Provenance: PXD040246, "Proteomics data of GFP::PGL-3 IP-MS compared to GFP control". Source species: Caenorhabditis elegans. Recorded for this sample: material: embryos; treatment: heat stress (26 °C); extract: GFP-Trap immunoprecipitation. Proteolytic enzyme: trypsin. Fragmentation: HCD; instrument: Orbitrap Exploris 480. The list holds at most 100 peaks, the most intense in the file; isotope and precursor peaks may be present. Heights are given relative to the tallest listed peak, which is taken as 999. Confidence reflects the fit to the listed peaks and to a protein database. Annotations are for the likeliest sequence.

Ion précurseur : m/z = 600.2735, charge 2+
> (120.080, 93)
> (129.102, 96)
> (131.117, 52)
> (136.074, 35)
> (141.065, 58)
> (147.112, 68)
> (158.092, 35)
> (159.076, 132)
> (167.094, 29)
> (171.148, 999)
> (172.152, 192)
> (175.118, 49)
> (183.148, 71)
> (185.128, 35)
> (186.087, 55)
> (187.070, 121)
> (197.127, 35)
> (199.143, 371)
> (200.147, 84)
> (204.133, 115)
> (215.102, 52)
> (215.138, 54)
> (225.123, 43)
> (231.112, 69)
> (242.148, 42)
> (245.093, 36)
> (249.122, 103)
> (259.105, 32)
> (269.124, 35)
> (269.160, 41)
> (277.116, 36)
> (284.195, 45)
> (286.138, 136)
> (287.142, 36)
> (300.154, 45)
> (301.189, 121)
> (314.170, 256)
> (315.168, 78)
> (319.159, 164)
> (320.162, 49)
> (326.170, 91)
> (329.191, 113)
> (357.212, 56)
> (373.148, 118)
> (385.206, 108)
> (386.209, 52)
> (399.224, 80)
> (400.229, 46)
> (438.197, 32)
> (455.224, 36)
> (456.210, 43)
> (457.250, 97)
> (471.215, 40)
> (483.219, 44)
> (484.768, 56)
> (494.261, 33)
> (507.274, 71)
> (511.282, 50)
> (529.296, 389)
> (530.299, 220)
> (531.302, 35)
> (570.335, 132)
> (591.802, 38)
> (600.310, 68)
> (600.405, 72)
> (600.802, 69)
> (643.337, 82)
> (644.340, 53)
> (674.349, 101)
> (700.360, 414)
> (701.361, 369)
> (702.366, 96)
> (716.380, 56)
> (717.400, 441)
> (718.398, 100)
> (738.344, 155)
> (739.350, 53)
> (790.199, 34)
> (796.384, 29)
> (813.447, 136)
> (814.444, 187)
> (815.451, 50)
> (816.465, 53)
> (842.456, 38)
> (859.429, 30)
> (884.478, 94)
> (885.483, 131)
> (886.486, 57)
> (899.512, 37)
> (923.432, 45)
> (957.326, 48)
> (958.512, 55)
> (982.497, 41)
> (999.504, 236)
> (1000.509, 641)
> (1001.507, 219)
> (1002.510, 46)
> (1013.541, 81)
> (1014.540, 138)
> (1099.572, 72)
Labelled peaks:
m/z 147.112: y1
m/z 494.261: y4
m/z 738.344: y6
m/z 923.432: y8
m/z 277.116: b2
m/z 129.102: y1-H2O
m/z 674.349: y6-CH4SO
m/z 859.429: y8-CH4SO
m/z 259.105: b2-H2O
m/z 373.148: b3-H2O
m/z 249.122: a2
m/z 120.080: imm(F)
m/z 739.350: y6+i
Proposed peptide: EFNAPM[+15.9949]FAEK, 90%
Mass error: -0.3 ppm
Bond coverage: 4 of 9
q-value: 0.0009
Protein: Annexin (nex-1, G5EEA8)
Neutral mass: 1198.532 Da
Stretches of unproven order: E1-F2, N3-A4, P5-M6, F7-E9